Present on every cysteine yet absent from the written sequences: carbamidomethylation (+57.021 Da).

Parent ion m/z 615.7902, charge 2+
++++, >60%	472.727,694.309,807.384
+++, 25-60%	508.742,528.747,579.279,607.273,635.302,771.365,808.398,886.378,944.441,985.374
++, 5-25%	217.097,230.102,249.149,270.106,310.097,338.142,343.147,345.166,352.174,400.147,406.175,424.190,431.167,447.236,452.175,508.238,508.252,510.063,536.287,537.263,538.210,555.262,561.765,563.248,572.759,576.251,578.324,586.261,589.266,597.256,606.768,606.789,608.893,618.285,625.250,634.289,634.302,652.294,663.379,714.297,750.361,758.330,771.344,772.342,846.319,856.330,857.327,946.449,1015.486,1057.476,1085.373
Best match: NTAHLDQFER [near certain]
Modified residues: none
Formula: C52H79N17O18
Share of listed intensity explained: 44%
Bonds covered: 6 of 9
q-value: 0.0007
Precursor neutral mass: 1229.566 Da
Order taken from the database: N1-T2, Q7-E9
Peak labels: {"y7(2+)": 472.73, "y5": 694.31, "y6": 807.38, "prec-17(2+)": 607.27, "y7": 944.44, "y4": 579.28, "b9(2+)": 528.75, "b4": 424.19, "y8(2+)": 508.25, "y8": 1015.49, "b5": 537.26, "b6": 652.29, "b4-18": 406.18, "prec-18(2+)": 606.79, "b6-18": 634.29, "b3-17": 270.11}

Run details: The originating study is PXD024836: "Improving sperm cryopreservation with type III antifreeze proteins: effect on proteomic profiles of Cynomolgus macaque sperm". Sample details: organism: Macaca fascicularis; material: sperm. The proteins had been digested by trypsin. The spectra were recorded on timsTOF Pro.